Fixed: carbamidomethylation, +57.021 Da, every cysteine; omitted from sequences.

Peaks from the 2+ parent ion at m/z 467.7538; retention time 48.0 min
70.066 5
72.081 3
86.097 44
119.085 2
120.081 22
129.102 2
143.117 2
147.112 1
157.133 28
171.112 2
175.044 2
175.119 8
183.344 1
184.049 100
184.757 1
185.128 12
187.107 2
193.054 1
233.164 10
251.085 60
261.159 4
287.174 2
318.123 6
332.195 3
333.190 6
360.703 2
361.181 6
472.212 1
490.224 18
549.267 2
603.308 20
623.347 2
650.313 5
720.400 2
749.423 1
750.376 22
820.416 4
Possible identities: {"ALFLEADR": "99%"}
PTMs: none
Formula: C42H67N11O13
Calculated mass: 933.4920 Da
Precursor mass error: +1.1 ppm
Explained intensity: 48%
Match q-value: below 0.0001
Taxon: Amycolatopsis mediterranei
Observed mass: 933.493 Da
Stretches of unproven order: A1-L2, A6-D7
Fragment matches: y1 +R at 175.119, y3 +AD at 361.181, y4 +E at 490.224, y5 +L at 603.308, y6 +F at 750.376, b2 +AL at 185.128, b3 +F at 332.195, y4-H2O at 472.212, a2 at 157.133, LF-CO internal at 233.164, LF internal at 261.159, imm. L/I at 86.097, imm. F at 120.081

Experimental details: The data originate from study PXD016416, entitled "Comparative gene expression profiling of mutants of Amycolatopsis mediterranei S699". Biological source: Amycolatopsis mediterranei S699. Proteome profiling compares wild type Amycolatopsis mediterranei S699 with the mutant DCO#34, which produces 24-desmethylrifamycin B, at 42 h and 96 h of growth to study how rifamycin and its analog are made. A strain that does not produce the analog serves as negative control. Sample conditions: material: cells. Proteins were cut into peptides with trypsin. The instrument in this experiment was Q Exactive.